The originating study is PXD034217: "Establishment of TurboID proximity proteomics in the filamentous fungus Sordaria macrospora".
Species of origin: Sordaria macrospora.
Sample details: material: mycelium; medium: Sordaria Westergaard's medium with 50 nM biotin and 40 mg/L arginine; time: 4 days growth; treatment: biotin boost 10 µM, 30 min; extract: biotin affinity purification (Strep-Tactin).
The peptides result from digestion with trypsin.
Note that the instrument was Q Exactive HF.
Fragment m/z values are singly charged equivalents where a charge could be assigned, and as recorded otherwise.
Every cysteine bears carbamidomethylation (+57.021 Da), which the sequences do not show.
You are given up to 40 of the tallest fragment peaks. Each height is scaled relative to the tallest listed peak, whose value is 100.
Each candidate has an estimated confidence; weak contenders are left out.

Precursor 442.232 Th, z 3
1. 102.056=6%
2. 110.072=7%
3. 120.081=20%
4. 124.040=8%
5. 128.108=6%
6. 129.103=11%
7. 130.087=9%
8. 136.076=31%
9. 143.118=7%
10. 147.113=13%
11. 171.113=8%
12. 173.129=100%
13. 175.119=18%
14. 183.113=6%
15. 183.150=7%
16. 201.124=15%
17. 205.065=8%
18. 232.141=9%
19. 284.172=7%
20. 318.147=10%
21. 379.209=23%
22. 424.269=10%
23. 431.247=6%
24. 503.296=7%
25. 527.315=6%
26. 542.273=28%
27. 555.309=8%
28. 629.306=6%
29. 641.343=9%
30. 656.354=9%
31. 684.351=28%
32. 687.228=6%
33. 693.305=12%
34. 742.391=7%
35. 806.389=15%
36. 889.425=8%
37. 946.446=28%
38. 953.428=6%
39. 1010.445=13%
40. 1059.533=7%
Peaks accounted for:
175.119,y1
232.141,y2
379.209,y3
542.273,y4
641.343,y5
424.269,b4
555.309,b5
684.351,b6
527.315,a5
656.354,a6
102.056,imm. E
120.081,imm. F
136.076,imm. Y
Assignment: GRPLMEVYFGR - 0.99
Elemental formula: C60H93N17O15S; Taxon: Sordaria macrospora; Neutral mass: 1323.674 Da; Residues whose order the peaks leave open: G1-L4